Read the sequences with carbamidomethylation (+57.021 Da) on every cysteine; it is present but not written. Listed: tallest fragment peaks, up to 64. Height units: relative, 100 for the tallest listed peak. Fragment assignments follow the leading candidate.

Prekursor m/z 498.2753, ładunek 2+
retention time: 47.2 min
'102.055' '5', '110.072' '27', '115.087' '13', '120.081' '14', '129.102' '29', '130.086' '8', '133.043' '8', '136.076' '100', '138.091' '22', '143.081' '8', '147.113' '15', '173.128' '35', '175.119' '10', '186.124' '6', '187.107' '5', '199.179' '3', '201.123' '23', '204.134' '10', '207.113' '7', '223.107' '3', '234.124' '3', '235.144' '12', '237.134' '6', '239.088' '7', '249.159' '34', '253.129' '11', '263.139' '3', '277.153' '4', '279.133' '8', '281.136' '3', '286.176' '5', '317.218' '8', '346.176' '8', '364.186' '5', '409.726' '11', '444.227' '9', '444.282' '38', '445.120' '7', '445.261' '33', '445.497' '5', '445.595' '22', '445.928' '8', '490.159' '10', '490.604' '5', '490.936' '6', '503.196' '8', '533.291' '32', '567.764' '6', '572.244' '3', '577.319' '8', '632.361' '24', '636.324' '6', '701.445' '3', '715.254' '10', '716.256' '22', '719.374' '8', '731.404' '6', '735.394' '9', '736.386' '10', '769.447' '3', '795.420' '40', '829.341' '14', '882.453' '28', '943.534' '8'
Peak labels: 147.113 = y1, 204.134 = y2, 317.218 = y3, 533.291 = y5, 632.361 = y6, 795.420 = y7, 882.453 = y8, 201.123 = b2, 364.186 = b3, 129.102 = y1-H2O, 130.086 = y1-NH3, 186.124 = y2-H2O, 187.107 = y2-NH3, 346.176 = b3-H2O, 173.128 = a2, 102.055 = immonium E, 136.076 = immonium Y
Possible sequences: {"LSYVSEIGK": "99%"}
Mods: none; Precursor error: +2.5 ppm; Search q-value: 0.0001; Observed mass: 994.536 Da; Peptide ends: one end was not made by the enzyme; Residues whose order the peaks leave open: S5-E6

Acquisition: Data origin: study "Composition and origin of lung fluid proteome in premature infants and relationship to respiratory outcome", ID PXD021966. In terms of species, the sample is from Homo sapiens. Sample details: material: tracheal aspirate; clinical group: intubated premature infant with lung injury. Cleaved with trypsin. Instrument: Q Exactive, HCD.